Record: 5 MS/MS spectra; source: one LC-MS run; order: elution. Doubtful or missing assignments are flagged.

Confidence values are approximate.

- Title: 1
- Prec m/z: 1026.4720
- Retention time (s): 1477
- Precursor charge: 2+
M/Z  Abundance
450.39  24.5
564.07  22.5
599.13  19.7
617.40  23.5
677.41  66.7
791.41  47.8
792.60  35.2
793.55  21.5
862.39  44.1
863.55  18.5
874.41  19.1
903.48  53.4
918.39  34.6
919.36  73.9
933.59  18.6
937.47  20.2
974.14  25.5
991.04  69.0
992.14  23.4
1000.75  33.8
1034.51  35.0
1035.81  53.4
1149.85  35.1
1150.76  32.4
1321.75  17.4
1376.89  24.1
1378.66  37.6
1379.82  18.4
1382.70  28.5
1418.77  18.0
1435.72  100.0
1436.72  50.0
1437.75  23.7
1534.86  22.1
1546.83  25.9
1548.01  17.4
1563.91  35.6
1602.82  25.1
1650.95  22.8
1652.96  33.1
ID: SEK[+57.0215]SQGGGDDTAANNIQFR, uncertain, 40% or [+57.0215]-SEKSQGGGDDTAANNIQFR, outside chance, 30%
The site of the modification is ambiguous.
Interpreted peaks, taking the likeliest candidate:
- 1435.72: y14
- 677.41: y5
- 903.48: b9
- 1436.72: y14 13C
- 791.41: y6
- 862.39: y7
- 1378.66: y13
- 1563.91: y15
- 1149.85: y10
- 1034.51: y9
- 918.39: y17(2+)
- 1546.83: y15-NH3
- 974.14: y18-H2O(2+)
- 1602.82: b16
- 450.39: y3
- 617.40: b5
- 1650.95: y16
- 933.59: y8
- 863.55: y7 13C
- 1379.82: y13 13C
- 1418.77: y14-NH3
- 1548.01: y15-NH3 13C
- 1321.75: y12

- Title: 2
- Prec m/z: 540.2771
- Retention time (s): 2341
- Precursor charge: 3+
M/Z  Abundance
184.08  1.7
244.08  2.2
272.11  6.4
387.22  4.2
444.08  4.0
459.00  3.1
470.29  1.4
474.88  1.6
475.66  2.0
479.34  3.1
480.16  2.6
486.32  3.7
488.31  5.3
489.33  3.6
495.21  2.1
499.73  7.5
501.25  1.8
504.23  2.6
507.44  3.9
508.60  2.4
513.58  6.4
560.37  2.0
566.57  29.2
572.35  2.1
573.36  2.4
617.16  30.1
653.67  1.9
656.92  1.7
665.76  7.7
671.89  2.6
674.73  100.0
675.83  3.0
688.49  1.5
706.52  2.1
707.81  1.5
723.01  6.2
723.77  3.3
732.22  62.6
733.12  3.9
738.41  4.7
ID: [+57.0215]-VDDTSSAFITPRPR, probable, 85%
Interpreted peaks:
- 674.73: y12(2+) or b12(2+)
- 732.22: y13(2+)
- 617.16: y11(2+)
- 566.57: y10(2+)
- 387.22: b3
- 479.34: y8(2+)
- 244.08: a2

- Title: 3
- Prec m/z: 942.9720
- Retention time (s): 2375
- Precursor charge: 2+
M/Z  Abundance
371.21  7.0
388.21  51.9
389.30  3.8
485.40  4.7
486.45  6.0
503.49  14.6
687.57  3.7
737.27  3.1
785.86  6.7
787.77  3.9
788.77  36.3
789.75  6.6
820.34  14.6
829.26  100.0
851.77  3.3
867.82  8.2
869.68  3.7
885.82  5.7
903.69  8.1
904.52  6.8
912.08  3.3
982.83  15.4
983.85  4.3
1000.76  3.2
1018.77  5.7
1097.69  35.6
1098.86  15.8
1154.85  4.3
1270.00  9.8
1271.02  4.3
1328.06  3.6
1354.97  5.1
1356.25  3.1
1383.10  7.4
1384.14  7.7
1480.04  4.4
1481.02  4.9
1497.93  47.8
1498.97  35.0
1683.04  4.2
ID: VESPQGLRDDTALN[+0.9840]NVR, secure, 98%
Interpreted peaks:
- 829.26: y15(2+)
- 388.21: y3
- 1497.93: b14
- 788.77: y7
- 1097.69: b10
- 1498.97: b14 13C
- 1098.86: b10 13C
- 982.83: b9
- 503.49: y4
- 820.34: y15-H2O(2+)
- 1270.00: b12 or y11-H2O
- 867.82: b8
- 903.69: y8
- 1384.14: b13 13C
- 1383.10: b13
- 785.86: y14(2+)
- 789.75: y7 13C
- 486.45: y4-NH3
- 885.82: y8-H2O
- 1018.77: y9
- 1354.97: a13
- 1481.02: b14-NH3
- 485.40: y4-H2O
- 1480.04: b14-H2O
- 983.85: b9 13C
- 1683.04: a16
- 389.30: y3 13C
- 687.57: y6
- 1328.06: y12-NH3
- 1000.76: y9-H2O
- 737.27: y13(2+)

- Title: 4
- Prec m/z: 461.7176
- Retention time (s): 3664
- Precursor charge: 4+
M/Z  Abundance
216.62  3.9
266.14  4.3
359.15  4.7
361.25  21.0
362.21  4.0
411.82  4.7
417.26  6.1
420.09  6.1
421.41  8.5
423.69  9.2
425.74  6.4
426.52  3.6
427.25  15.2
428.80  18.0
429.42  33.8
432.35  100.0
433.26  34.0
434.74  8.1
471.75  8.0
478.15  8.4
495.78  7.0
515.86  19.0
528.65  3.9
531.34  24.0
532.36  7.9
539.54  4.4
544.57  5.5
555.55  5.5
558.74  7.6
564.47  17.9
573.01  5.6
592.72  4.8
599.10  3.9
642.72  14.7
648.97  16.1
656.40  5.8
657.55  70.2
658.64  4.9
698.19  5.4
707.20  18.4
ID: KIVSDGNGM[+15.9949]NAWVAWR with an aluminium ion in place of three protons (+23.958 Da) (unlocalised), uncertain, 40%
Interpreted peaks:
- 432.35: y3
- 657.55: b12(2+)
- 433.26: y3 13C
- 531.34: y4
- 361.25: y2
- 707.20: b13(2+)
- 564.47: b11(2+)
- 471.75: b9(2+)
- 532.36: y4 13C
- 362.21: y2 13C

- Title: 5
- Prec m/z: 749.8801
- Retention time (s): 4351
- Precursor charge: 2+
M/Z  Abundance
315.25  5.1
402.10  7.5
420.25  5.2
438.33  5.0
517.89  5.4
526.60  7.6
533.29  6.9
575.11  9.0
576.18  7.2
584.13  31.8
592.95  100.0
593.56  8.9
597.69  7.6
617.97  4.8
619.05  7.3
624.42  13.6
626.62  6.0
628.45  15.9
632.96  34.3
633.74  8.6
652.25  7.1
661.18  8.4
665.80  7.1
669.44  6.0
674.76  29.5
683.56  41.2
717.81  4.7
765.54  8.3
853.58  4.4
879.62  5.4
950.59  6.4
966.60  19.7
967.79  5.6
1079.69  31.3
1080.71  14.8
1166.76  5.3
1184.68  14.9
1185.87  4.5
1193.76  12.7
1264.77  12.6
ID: GWAPPDKTIINATD, secure, 99%
Interpreted peaks:
- 592.95: y11(2+)
- 683.56: b13(2+)
- 632.96: b12(2+)
- 584.13: y11-H2O(2+)
- 1079.69: b10
- 966.60: b9
- 628.45: y6-H2O or y12(2+)
- 1184.68: y11
- 1080.71: b10 13C
- 624.42: b6
- 1193.76: b11
- 1264.77: b12
- 533.29: y5
- 967.79: b9 13C
- 1166.76: y11-H2O
- 420.25: y4
- 315.25: b3
- 438.33: y8(2+)
- 1185.87: y11 13C
- 853.58: b8

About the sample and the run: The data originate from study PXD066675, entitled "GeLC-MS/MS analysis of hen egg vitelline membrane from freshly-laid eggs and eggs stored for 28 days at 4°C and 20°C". Organism: Gallus gallus. The study asks how the proteome of the hen egg vitelline membrane changes during 28 days of egg storage at 4 °C and at 20 °C. Membranes from freshly laid eggs and from stored eggs were pooled (six pools of four eggs per condition) and analysed by label-free GeLC-MS/MS in technical triplicate. The digestion used trypsin. Which instrument? LTQ Orbitrap Velos. Fragment m/z values are accurate only to about 0.5.